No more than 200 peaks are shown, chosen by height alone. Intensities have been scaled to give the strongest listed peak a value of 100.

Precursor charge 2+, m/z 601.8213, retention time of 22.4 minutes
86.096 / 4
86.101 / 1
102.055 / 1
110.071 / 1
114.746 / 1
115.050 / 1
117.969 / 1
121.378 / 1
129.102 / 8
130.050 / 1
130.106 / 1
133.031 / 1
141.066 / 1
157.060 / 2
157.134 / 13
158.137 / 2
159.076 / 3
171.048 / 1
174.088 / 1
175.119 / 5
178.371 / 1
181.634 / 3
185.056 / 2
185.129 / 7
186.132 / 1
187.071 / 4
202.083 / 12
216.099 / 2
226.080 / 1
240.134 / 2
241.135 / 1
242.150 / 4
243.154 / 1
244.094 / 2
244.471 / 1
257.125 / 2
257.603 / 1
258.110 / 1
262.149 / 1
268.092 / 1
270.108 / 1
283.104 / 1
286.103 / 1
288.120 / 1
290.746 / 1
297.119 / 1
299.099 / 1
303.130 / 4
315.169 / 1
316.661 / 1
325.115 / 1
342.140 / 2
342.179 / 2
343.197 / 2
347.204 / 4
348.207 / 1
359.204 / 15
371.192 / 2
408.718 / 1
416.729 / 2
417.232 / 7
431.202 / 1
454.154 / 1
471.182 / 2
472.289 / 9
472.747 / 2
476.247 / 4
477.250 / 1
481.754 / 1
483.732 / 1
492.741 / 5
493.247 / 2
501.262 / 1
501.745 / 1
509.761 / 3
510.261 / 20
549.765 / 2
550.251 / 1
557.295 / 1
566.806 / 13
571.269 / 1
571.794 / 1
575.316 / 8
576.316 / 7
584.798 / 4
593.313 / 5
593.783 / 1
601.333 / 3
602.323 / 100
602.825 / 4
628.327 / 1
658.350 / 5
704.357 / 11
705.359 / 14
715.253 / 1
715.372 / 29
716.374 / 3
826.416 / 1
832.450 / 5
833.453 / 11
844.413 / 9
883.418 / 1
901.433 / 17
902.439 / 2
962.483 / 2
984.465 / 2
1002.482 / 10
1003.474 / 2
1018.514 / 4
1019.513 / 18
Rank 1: ALGEKEVEATR (prob. 99%)
Formula: C50H87N15O19; Calculated monoisotopic mass: 1201.6303 Da; Error: -1.8 ppm; Share of listed intensity explained: 18%; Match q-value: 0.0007; Termini: one end was not made by the enzyme
Assigned peaks:
ion	m/z
imm(L/I)	86.096
imm(E)	102.055
a2	157.134
a2 iso1	158.137
y1	175.119
b2	185.129
b2 iso1	186.132
b3	242.150
b3 iso1	243.154
a4	343.197
y3	347.204
y3 iso1	348.207
b4	371.192
y7(2+)	416.729
y4	476.247
y4 iso1	477.250
y9(2+)	509.761
y5	575.316
prec-17(2+)	593.313
b6	628.327
y6	704.357
y7	832.450
y9	1018.514

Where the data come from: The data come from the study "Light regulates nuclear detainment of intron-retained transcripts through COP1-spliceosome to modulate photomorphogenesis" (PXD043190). Taxon: Arabidopsis thaliana. The sample: genotype: DCS1 overexpression (YFP tag); treatment: immunoprecipitation bait DCS1 (YFP tag). Protease for the digest: trypsin. The measurements used Orbitrap Fusion as the mass spectrometer and HCD for fragmentation.